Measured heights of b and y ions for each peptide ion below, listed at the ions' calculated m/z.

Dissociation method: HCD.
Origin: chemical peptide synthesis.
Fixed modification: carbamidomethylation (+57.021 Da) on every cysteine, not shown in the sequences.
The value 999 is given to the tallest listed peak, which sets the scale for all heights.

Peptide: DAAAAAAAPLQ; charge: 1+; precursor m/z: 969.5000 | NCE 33
147.0764	445	y1
187.0713	62	b2
258.1085	380	b3
260.1605	229	y2
329.1456	626	b4
357.2133	972	y3
400.1827	666	b5
428.2504	422	y4
471.2198	999	b6
542.2569	988	b7
613.2940	143	b8

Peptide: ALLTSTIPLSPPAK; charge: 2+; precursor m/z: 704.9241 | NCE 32
147.1128	59	y1
185.1284	377	b2
218.1499	15	y2
298.2125	157	b3
315.2027	74	y3
399.2602	132	b4
412.2554	840	y4
486.2922	16	b5
499.2875	176	y5
587.3399	25	b6
612.3715	13	y6
709.4243	999	y7
822.5084	140	y8
923.5560	118	y9
1010.5881	226	y10
1111.6357	269	y11
1224.7198	58	y12

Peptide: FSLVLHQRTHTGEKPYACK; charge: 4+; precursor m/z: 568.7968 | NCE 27
147.1128	80	y1
235.1077	170	b2
307.1435	32	y2
319.6520	99	y5++
348.1918	42	b3
431.2082	24	y11+++
447.2602	33	b4
525.9280	41	y13+++
527.2553	34	y9++
545.6302	58	b14+++
571.6144	278	y14+++
609.3091	474	y15+++
638.2966	113	y5
642.3318	570	y16+++
680.0266	866	y17+++
709.0372	999	y18+++
709.3582	968	b18+++
753.8942	59	b13++
766.3916	35	y6
788.3884	44	y13++
817.9417	78	b14++
856.9179	106	y14++
913.4600	34	y15++
952.4557	26	y8
962.9941	26	y16++

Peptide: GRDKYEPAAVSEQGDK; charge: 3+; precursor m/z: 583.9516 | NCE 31
147.1128	95	y1
214.1299	31	b2
229.1295	6	b4++
262.1397	63	y2
310.6612	77	b5++
319.1612	165	y3
329.1568	100	b3
332.1508	10	y6++
375.1825	464	b6++
381.6851	39	y7++
417.2036	5	y8++
423.7089	445	b7++
447.2198	192	y4
452.7222	5	y9++
457.2518	125	b4
459.2274	817	b8++
494.7460	759	b9++
501.2485	999	y10++
544.2802	279	b10++
565.7698	10	y11++
576.2624	150	y5
587.7962	52	b11++
620.3151	135	b5
652.3175	41	b12++
663.2944	957	y6
716.3468	23	b13++
744.8575	11	b14++
749.3577	876	b6
762.3629	569	y7
768.8625	5	y14++
802.3710	49	b15++
833.4000	714	y8
846.4105	21	b7
904.4371	301	y9
917.4476	43	b8
988.4847	71	b9
1001.4898	359	y10
1087.5531	17	b10
1130.5323	9	y11
1303.6277	7	b12

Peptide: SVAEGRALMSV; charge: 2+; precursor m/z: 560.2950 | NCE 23
118.0863	55	y1
187.1077	416	b2
205.1183	456	y2
258.1448	120	b3
336.1588	138	y3
387.1874	50	b4
392.7192	34	b8++
449.2428	32	y4
458.2395	91	b9++
467.2448	190	y9++
501.7555	98	b10++
516.7789	10	y10++
520.2800	8	y5
600.3100	19	b6
671.3471	43	b7
676.3810	12	y6
733.4025	211	y7
784.4312	294	b8
862.4451	214	y8
915.4717	590	b9
933.4822	999	y9
1002.5037	97	b10

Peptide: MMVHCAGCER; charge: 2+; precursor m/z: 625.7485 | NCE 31
175.1190	200	y1
263.0883	357	b2
445.1738	999	y7++
494.7080	401	y8++
499.2156	85	b4
521.2137	205	y4
560.2283	59	y9++
592.2508	367	y5
730.2833	64	b6
752.2814	955	y6
889.3403	758	y7
988.4088	281	y8

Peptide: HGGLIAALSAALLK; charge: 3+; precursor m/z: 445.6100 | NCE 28
126.5582	4	b3++
147.1128	52	y1
195.0876	19	b2
239.6423	17	b5++
252.1091	24	b3
260.1969	108	y2
275.1608	138	b6++
301.6972	22	y6++
310.6794	127	b7++
358.2393	97	y7++
365.1932	349	b4
367.2214	35	b8++
373.2809	55	y3
393.7578	10	y8++
410.7374	42	b9++
429.2764	6	y9++
444.3181	143	y4
446.2560	10	b10++
478.2773	468	b5
515.3552	224	y5
549.3143	691	b6
602.3872	999	y6
620.3515	736	b7
715.4713	369	y7
733.4355	55	b8
786.5084	181	y8
857.5455	66	y9
962.5418	16	b11

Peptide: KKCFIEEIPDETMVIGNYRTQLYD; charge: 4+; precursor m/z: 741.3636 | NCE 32
129.1022	717	b2++
134.0448	505	y1
257.1972	71	b2
297.1081	999	y2
339.1938	78	b5++
417.2278	53	b3
468.2364	174	b7++
524.7784	223	b8++
573.3048	71	b9++
630.8183	145	b10++
677.3803	154	b5
695.3396	334	b11++
723.3516	70	b18+++
736.8638	476	y12++
745.8634	922	b12++
775.3853	75	b19+++
787.3876	68	y13++
795.3995	177	y6
806.4229	275	b6
811.3837	704	b13++
851.9089	74	y14++
860.9178	530	b14++
917.4599	152	b15++
935.4655	266	b7
958.4629	139	y7
1048.5496	665	b8
1072.5059	170	y8
1129.5272	619	y9
1242.6113	233	y10

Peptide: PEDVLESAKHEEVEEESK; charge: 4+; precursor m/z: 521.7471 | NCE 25
147.1128	147	y1
227.1026	248	b2
234.1448	853	y2
342.1296	244	b3
360.6742	212	y6++
363.1874	107	y3
412.5349	136	b11+++
441.1980	939	b4
455.5491	961	b12+++
467.8879	789	y12+++
488.5719	390	b13+++
489.7167	46	y8++
492.2300	378	y4
510.9021	181	y13+++
531.5861	245	b14+++
548.5968	128	y14+++
553.7775	293	b10++
554.2820	624	b5
558.2462	190	y9++
574.6003	221	b15+++
617.6145	590	b16+++
618.2988	351	b11++
619.9619	425	y16+++
621.2726	519	y5
622.2937	341	y10++
657.8123	347	y11++
662.9761	566	y17+++
682.8201	463	b12++
683.3246	576	b6
701.3282	999	y12++
720.3410	410	y6
732.3542	176	b13++
765.8495	543	y13++
822.3916	126	y14++

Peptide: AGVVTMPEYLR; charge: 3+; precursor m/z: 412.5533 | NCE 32
129.0659	86	b2
175.1190	211	y1
226.1368	4	y3++
228.1343	122	b3
288.2030	97	y2
327.2027	15	b4
339.1845	439	y5++
404.7047	3	y6++
428.2504	4	b5
451.2664	529	y3
559.2908	17	b6
580.3090	469	y4
677.3617	999	y5
808.4022	12	y6
909.4499	19	y7
1008.5182	3	y8

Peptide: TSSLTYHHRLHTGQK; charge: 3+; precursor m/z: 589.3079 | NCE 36
147.1128	203	y1
189.0870	402	b2
332.1928	233	y3
389.2031	32	b4
433.2405	368	y4
488.7754	222	y8++
557.3049	487	y9++
570.2994	110	y5
638.8365	317	y10++
683.3835	100	y6
689.3604	778	y11++
745.9024	412	y12++
789.4184	999	y13++
832.9344	477	y14++
839.4846	241	y7
976.5435	482	y8
1113.6024	187	y9
1276.6658	32	y10

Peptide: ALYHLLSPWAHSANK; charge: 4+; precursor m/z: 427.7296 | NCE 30
147.1128	614	y1
185.1284	419	b2
261.1557	122	y2
278.6455	275	y5++
314.1641	67	y6++
332.1928	133	y3
419.2249	527	y4
454.2422	564	y12+++
455.7301	999	y8++
485.2507	113	b4
499.2462	349	y9++
508.5966	79	y13+++
555.7881	114	y10++
556.2838	668	y5
612.3302	118	y11++
627.3209	695	y6
680.8597	84	y12++
813.4002	221	y7
910.4530	336	y8
997.4850	132	y9

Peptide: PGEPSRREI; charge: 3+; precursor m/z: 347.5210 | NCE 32
132.1019	21	y1
155.0815	85	b2
284.1241	48	b3
287.1770	7	y4++
379.2194	486	y6++
417.2456	35	y3
443.7407	33	y7++
472.2514	999	y8++
757.4315	25	y6

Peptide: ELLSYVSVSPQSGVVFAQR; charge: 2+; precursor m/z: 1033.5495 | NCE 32
175.1190	70	y1
243.1339	222	b2
303.1775	36	y2
356.2180	86	b3
374.2146	76	y3
443.2500	60	b4
521.2831	114	y4
544.7960	42	y10++
588.3120	135	y11++
606.3134	48	b5
620.3515	110	y5
705.3818	29	b6
719.4199	18	y6
776.4413	53	y7
792.4138	27	b7
863.4734	83	y8
1088.5847	819	y10
1175.6167	999	y11
1274.6852	218	y12
1361.7172	789	y13
1460.7856	283	y14
1623.8489	62	y15
1710.8810	39	y16